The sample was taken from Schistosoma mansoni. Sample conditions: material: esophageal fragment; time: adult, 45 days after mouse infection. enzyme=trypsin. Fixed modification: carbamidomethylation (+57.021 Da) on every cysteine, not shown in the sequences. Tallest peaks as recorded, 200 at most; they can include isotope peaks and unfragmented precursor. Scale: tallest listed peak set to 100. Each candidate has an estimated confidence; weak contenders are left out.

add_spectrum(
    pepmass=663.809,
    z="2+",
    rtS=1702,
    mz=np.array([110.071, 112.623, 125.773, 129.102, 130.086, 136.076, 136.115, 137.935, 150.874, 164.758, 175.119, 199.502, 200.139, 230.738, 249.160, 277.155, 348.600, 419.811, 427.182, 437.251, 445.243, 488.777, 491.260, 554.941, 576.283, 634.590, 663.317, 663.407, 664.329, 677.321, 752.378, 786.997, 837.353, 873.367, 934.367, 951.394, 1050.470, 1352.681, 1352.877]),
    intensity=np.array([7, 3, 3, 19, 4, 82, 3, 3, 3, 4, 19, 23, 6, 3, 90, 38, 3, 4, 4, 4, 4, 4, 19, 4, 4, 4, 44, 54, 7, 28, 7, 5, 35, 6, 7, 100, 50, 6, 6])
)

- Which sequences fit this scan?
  {"YLVNCGESTQR": 0.99}

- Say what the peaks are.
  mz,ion
136.076,imm. Y
175.119,y1
249.160,a2
277.155,b2
491.260,y4
677.321,y6
837.353,y7
934.367,y8-NH3
951.394,y8
1050.470,y9

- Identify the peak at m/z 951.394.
  Identity of m/z 951.394: y8 - the last 8 residues (NCGESTQR), charge 1+.

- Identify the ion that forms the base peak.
  The peak at m/z 951.394 belongs to y8, i.e. the last 8 residues (NCGESTQR), charge 1+.

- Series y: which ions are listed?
  y1, y4, y6, y7, y8 and y9.

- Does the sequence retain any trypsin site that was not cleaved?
  None.